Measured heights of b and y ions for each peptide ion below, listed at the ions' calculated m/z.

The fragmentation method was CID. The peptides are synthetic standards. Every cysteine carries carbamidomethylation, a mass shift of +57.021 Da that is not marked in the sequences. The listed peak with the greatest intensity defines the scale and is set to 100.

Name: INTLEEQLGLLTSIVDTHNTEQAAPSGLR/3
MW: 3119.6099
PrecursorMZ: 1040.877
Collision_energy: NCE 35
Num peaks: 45
329.182 2 b3
442.266 1 b4
529.309 10 y5
571.309 2 b5
600.346 4 y6
640.821 1 y12^2
671.383 3 y7
691.345 2 y13^2
700.351 2 b6
748.858 6 y14^2
798.392 6 y15^2
799.442 6 y8
828.410 5 b7
854.934 3 y16^2
898.450 5 y17^2
928.485 4 y9
941.494 12 b8
948.974 32 y18^2
998.515 6 b9
1005.516 32 y19^2
1029.532 16 y10
1062.058 15 y20^2
1090.569 100 y21^2
1097.073 3 b20^2
1111.599 6 b10
1143.575 4 y11
1147.111 35 y22^2
1161.595 1 b21^2
1211.140 23 y23^2
1224.683 4 b11
1225.624 5 b22^2
1275.661 38 y24^2
1280.634 2 y12
1296.661 4 b24^2
1325.731 3 b12
1340.183 50 y25^2
1381.682 4 y13
1388.704 2 b26^2
1396.725 18 y26^2
1412.763 2 b13
1447.249 20 y27^2
1473.756 1 b28^2
1496.709 3 y14
1595.777 2 y15
1739.943 1 b16

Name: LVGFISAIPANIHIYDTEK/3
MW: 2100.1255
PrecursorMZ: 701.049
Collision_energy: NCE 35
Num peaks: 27
213.160 4 b2
270.181 4 b3
377.203 4 y3
417.250 13 b4
453.222 1 y7^2
509.764 1 y8^2
530.334 16 b5
566.785 2 y9^2
602.304 2 y10^2
617.366 4 b6
650.830 48 y11^2
655.293 4 y5
667.385 8 b13^2
688.403 7 b7
707.372 2 y12^2
742.891 24 y13^2
768.377 3 y6
786.407 100 y14^2
801.487 6 b8
842.949 77 y15^2
862.972 2 b16^2
905.436 5 y7
916.483 9 y16^2
944.994 96 y17^2
978.017 1 b18^2
994.528 2 y18^2
1300.653 10 y11

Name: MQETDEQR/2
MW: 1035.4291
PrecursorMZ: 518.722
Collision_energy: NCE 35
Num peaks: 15
175.119 3 y1
260.106 32 b2
303.178 7 y2
324.651 1 y5^2
389.149 14 b3
432.220 7 y3
453.202 10 y7^2
490.197 8 b4
547.247 10 y4
605.224 4 b5
648.295 34 y5
734.266 3 b6
777.337 100 y6
862.325 3 b7
905.396 7 y7

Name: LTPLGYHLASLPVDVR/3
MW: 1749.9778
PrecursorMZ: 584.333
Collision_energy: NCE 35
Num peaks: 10
215.139 11 b2
274.187 22 y2
293.171 7 y5^2
527.290 7 b10^2
632.358 11 b12^2
663.862 11 y12^2
698.420 4 y6
739.406 7 b14^2
768.930 100 y14^2
785.452 7 y7

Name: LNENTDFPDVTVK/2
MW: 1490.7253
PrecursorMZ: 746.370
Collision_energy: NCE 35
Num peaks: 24
228.134 6 b2
246.181 3 y2
329.692 1 y6^2
347.229 23 y3
357.177 10 b3
446.297 9 y4
471.220 6 b4
511.264 1 y9^2
561.324 4 y5
572.267 9 b5
632.806 6 y11^2
658.377 100 y6
687.294 26 b6
689.828 9 y12^2
805.445 53 y7
834.363 22 b7
920.472 45 y8
1021.520 25 y9
1046.443 5 b9
1135.563 26 y10
1145.511 14 b10
1246.559 9 b11
1264.606 20 y11
1345.627 5 b12

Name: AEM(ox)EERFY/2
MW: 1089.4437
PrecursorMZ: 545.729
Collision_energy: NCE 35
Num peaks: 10
201.087 10 b2
348.122 9 b3
445.689 100 y6^2
477.165 7 b4
485.251 31 y3
510.211 7 y7^2
606.208 9 b5
614.293 25 y4
743.336 41 y5
890.371 44 y6

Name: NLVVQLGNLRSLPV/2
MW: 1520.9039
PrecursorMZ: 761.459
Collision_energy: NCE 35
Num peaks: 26
215.139 5 y2
327.203 7 b3
328.223 3 y3
415.255 3 y4
426.271 2 b4
554.330 6 b5
571.356 19 y5
598.362 8 y11^2
647.896 6 y12^2
654.393 38 b12^2
667.414 8 b6
684.440 5 y6
702.920 14 b13^2
704.438 12 y13^2
724.435 3 b7
798.483 2 y7
838.478 2 b8
855.505 11 y8
951.562 11 b9
968.589 3 y9
1096.647 5 y10
1107.663 10 b10
1194.695 3 b11
1195.716 7 y11
1294.784 3 y12
1307.779 100 b12